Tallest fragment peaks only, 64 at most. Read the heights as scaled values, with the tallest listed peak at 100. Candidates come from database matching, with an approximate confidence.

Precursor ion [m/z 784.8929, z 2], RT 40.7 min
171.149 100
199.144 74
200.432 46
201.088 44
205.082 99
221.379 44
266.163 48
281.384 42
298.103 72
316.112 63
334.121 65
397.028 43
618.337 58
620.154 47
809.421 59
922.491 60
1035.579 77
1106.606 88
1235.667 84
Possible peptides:
1. VVVHKETELAEEGE (90%)
Chemical formula: C67H109N17O26 | Backbone bonds with an ion: 6 of 13 | Neutral mass: 1567.771 Da | Specificity: one end was not made by the enzyme
Labelled peaks: [(171.149, "a2"), (205.082, "y2"), (1106.606, "b10"), (1235.667, "b11"), (1035.579, "b9"), (199.144, "b2"), (334.121, "y3"), (316.112, "y3-H2O"), (922.491, "b8"), (618.337, "b11 2+"), (266.163, "HK internal"), (201.088, "AE internal")]

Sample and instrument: The sample was sourced from Mus musculus. Proteolysis: trypsin. Instrument: Orbitrap Exploris 480 (fragmentation by HCD).